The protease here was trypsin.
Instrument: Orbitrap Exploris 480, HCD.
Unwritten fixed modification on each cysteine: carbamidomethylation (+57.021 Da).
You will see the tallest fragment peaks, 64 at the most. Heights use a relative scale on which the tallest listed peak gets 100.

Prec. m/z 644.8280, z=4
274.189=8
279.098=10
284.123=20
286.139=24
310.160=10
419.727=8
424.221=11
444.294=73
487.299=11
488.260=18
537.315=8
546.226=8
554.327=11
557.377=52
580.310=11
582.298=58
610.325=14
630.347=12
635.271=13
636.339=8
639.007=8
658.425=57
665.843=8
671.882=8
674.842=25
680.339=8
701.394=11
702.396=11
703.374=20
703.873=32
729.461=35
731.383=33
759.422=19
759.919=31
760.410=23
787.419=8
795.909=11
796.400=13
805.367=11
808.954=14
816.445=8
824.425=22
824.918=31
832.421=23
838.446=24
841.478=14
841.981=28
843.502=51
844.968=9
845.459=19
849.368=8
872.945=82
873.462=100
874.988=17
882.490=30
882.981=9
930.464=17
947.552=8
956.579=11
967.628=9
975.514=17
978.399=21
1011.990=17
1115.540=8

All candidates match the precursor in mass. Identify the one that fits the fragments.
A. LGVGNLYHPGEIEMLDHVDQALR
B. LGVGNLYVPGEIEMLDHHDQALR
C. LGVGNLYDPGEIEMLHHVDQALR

C. b and y ions matched: 7 for A, 5 for B and 18 for C.

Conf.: 99%
Assignments:
* 284.123 = PGE internal
* 419.727 = y7++
* 424.221 = b5-NH3
* 487.299 = y4
* 488.260 = y8++
* 554.327 = b6
* 582.298 = y15+++
* 610.325 = y10++
* 665.843 = y11-H2O++
* 674.842 = y11++
* 701.394 = y6
* 731.383 = y12++
* 795.909 = y13++
* 824.425 = y14++
* 832.421 = b8
* 838.446 = y7
* 872.945 = y15++
* 930.464 = y16++
* 975.514 = y8
* 1011.990 = y17++
* 1115.540 = b11
Likely co-fragmented peptide: VDAYGEVDELNATLGLVR [z=3] - y2 274.189, b3 286.139, y4 444.294, y5 557.377, b6 635.271, y6 658.425, y7 729.461, y8 843.502, b8 849.368